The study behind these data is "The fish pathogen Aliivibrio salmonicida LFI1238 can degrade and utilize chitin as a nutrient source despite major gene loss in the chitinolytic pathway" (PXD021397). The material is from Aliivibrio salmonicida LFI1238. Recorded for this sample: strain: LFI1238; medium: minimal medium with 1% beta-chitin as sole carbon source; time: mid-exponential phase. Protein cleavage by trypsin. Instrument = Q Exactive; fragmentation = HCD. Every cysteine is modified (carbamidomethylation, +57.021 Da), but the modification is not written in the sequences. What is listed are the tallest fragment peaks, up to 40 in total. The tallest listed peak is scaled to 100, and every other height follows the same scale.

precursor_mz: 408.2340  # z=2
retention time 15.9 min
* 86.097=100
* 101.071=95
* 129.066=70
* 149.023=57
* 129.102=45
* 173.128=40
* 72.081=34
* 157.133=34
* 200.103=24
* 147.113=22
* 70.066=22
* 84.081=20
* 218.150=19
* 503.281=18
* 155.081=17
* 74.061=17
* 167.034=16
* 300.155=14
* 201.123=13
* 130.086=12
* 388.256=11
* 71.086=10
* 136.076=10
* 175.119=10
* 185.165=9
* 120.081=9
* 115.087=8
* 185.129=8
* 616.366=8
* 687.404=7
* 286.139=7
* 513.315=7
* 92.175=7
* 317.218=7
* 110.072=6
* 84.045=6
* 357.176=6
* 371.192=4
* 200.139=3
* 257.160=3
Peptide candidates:
  GAALDAVAK 0.99
Modified residues: none
Calculated monoisotopic mass: 814.4549 Da
Error: -1.7 ppm
Share of listed intensity explained: 70%
Protein match: Hydrolase (VSAL_I2932, B6EGQ1)
Location: 191-199
Precursor neutral mass: 814.453 Da
Stretches of unproven order: G1-A2
Ion assignments:
72.081 → imm. V
84.081 → imm. K-NH3
86.097 → imm. L/I
101.071 → a2
129.066 → b2
129.102 → y1-H2O
130.086 → y1-NH3
147.113 → y1
157.133 → AL-CO internal
185.129 → AL internal
200.103 → b3
200.139 → y2-H2O
201.123 → y2-NH3
218.150 → y2
286.139 → DAV internal
300.155 → ALD internal
317.218 → y3
357.176 → DAVA internal
371.192 → AALD internal
388.256 → y4
503.281 → y5
616.366 → y6
687.404 → y7